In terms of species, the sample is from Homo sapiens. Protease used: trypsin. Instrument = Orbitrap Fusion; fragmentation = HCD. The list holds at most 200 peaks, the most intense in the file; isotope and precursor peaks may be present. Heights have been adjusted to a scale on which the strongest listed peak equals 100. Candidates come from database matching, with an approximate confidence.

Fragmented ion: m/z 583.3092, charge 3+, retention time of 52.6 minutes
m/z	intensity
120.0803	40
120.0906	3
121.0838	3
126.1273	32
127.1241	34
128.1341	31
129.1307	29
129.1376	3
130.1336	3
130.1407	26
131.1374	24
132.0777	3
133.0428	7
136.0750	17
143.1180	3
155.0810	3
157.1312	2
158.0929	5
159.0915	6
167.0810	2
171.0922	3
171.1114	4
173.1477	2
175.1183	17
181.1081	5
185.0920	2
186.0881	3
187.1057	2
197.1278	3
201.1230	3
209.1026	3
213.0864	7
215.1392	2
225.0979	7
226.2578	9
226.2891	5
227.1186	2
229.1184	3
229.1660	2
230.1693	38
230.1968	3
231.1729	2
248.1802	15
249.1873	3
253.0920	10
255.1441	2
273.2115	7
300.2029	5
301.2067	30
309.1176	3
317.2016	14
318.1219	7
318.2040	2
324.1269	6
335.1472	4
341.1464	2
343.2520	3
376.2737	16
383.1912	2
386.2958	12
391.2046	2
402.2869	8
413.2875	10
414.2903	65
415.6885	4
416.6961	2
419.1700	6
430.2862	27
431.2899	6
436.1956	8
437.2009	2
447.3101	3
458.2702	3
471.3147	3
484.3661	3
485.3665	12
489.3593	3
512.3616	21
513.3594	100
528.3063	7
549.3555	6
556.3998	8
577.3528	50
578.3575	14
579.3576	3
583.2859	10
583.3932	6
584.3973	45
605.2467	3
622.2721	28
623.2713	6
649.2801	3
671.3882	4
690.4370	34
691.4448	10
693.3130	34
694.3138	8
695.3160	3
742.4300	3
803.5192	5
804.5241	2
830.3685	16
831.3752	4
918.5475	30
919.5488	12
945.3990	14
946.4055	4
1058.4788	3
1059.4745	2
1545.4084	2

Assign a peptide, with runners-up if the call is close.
{"[TMT6plex]-SIFLIDHAWTC[Carbamidomethyl]R": "very high"}

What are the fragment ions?
| m/z | ion |
|---|---|
| 120.0803 | immonium F |
| 121.0838 | immonium F isotope |
| 126.1273 | reporter |
| 127.1241 | reporter |
| 128.1341 | reporter |
| 129.1307 | reporter |
| 129.1376 | reporter |
| 130.1336 | reporter |
| 130.1407 | reporter |
| 131.1374 | reporter |
| 133.0428 | immonium C(cam) |
| 158.0929 | y1-NH3 |
| 159.0915 | immonium W |
| 175.1183 | y1 |
| 181.1081 | int HA-CO |
| 201.1230 | int ID-CO |
| 209.1026 | int HA |
| 225.0979 | int DH-CO |
| 229.1184 | int ID |
| 230.1693 | intact tag |
| 231.1729 | intact tag isotope |
| 253.0920 | int DH |
| 317.2016 | b1 |
| 318.1219 | y2-NH3 |
| 318.2040 | b1 isotope |
| 324.1269 | int DHA |
| 335.1472 | y2 |
| 402.2869 | a2 |
| 415.6885 | y6++ |
| 419.1700 | y3-NH3 |
| 430.2862 | b2 |
| 431.2899 | b2 isotope |
| 436.1956 | y3 |
| 437.2009 | y3 isotope |
| 528.3063 | b7++ |
| 549.3555 | a3 |
| 577.3528 | b3 |
| 578.3575 | b3 isotope |
| 579.3576 | b3 2nd isotope |
| 605.2467 | y4-NH3 |
| 622.2721 | y4 |
| 623.2713 | y4 isotope |
| 690.4370 | b4 |
| 691.4448 | b4 isotope |
| 693.3130 | y5 |
| 694.3138 | y5 isotope |
| 695.3160 | y5 2nd isotope |
| 803.5192 | b5 |
| 804.5241 | b5 isotope |
| 830.3685 | y6 |
| 831.3752 | y6 isotope |
| 918.5475 | b6 |
| 919.5488 | b6 isotope |
| 945.3990 | y7 |
| 946.4055 | y7 isotope |
| 1058.4788 | y8 |
| 1059.4745 | y8 isotope |

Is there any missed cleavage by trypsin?
Count: 0.

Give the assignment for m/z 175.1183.
m/z 175.1183 is labelled y1, which refers to the last residue (R), charge 1+.

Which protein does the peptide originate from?
Tubulin--tyrosine ligase-like protein 12 (TTLL12, Q14166), residues 116 to 127.